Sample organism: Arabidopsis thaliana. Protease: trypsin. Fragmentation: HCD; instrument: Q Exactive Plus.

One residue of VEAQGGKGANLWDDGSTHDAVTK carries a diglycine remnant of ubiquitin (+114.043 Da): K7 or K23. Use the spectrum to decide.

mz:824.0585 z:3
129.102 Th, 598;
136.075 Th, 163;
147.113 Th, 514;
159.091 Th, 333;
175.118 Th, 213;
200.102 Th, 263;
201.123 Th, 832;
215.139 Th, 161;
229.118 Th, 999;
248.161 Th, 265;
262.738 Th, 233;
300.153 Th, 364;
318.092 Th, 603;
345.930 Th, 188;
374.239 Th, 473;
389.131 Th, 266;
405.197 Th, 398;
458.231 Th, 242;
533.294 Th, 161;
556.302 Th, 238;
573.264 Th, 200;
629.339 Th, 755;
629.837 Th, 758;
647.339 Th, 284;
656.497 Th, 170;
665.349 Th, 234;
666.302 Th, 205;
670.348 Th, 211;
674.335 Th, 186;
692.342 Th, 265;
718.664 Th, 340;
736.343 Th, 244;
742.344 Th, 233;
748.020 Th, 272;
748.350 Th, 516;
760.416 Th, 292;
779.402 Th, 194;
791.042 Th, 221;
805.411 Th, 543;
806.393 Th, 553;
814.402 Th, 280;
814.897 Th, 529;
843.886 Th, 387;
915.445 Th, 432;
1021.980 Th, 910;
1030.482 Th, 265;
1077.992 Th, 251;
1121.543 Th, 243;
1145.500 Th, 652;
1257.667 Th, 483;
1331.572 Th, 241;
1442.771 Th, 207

The assignment to K7 agrees with y1 at 147.113, y9 at 915.445 and y11 at 1145.500, while the assignment to K23 does not. VEAQGGK[+114.0429]GANLWDDGSTHDAVTK, with K7 as the site.

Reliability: secure, 99%
Explained peaks:
147.113	y1
248.161	y2
533.294	y5
670.348	y6
915.445	y9
458.231	y9^2
1030.482	y10
1145.500	y11
573.264	y11^2
1331.572	y12
666.302	y12^2
843.886	y16^2
1021.980	y19^2
1121.543	y21^2
748.020	y21^3
229.118	b2
300.153	b3
129.102	y1-H2O
201.123	a2
159.091	Imm-W
748.350	y21^3+i